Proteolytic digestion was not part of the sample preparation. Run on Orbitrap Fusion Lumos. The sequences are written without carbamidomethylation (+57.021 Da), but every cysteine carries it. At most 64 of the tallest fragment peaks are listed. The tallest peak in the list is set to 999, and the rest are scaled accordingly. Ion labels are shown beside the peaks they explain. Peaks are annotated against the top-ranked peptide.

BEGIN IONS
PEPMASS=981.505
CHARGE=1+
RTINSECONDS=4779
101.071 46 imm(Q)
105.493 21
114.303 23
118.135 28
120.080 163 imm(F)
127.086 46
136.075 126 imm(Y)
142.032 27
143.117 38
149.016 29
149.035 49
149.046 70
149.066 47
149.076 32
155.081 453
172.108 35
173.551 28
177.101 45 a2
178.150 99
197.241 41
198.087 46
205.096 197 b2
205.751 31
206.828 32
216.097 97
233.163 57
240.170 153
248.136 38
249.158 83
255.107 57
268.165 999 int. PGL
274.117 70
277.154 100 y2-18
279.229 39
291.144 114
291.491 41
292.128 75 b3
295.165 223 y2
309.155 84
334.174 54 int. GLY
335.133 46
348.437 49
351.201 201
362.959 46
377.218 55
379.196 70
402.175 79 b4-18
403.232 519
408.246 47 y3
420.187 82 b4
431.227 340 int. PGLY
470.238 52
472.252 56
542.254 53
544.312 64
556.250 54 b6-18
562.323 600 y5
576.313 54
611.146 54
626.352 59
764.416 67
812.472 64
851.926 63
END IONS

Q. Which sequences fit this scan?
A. {"FGSQPGLYL": "firm, 98%"}

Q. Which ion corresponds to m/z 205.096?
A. The identity of the m/z 205.096 peak is b2: the first 2 residues (FG), charge 1+.

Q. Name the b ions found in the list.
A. b2, b3 and b4.

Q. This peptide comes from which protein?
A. Zinc finger protein 281 (ZNF281, Q9Y2X9, Homo sapiens), residues 741 to 749.

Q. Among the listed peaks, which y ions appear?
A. y2, y3 and y5.